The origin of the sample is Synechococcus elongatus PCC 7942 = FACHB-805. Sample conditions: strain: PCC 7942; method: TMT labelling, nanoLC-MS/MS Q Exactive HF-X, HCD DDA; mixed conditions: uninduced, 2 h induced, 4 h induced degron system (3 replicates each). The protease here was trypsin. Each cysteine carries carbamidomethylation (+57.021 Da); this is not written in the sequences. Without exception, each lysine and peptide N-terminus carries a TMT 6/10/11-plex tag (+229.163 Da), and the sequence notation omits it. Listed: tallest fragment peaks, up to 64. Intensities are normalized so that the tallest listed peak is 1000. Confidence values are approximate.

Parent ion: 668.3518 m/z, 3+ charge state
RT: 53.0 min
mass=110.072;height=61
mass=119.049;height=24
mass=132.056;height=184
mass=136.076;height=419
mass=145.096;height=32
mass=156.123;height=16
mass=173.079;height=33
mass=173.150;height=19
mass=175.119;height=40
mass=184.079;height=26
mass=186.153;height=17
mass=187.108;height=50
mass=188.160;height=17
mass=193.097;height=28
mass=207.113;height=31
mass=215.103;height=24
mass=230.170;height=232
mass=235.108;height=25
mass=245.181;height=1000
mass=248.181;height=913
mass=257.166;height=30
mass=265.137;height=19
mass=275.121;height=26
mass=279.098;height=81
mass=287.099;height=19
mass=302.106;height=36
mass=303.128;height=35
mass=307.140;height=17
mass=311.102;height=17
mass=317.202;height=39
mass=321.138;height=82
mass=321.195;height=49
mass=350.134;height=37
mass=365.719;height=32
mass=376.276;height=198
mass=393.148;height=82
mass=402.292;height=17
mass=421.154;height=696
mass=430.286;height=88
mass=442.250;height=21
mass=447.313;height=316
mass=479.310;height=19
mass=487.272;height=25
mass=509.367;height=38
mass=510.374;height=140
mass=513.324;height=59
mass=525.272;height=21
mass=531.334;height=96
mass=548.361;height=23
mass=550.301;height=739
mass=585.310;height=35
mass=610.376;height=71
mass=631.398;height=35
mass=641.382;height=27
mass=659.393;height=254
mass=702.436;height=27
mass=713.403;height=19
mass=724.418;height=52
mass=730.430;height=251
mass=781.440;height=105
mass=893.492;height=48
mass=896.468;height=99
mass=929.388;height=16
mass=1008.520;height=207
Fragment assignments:
136.076: Y immonium
230.170: cleaved tag
287.099: int(DGGG)
317.202: b1
350.134: int(AYD)
376.276: y1
402.292: a2
430.286: b2
447.313: y2
513.324: b3-H2O
531.334: b3
610.376: y3
631.398: a4
641.382: b4-H2O
659.393: b4
702.436: a5
713.403: b5-NH3
724.418: y5
730.430: b5
781.440: y6
893.492: b6
896.468: y7
1008.520: b7
Putative peptide: SITQAYDVDGGGYAK, confident, 99%
Formula: C83[13C]8H141N19[15N]2O29 | Theoretical neutral mass: 2002.0413 Da | Error: -3.9 ppm | Intensity explained: 36% | Bond coverage: 13 of 14 | Protein match: thioredoxin-dependent peroxiredoxin (Synpcc7942_2180, Q31L59) | Residues: 97-111 | Protein's organism: Synechococcus elongatus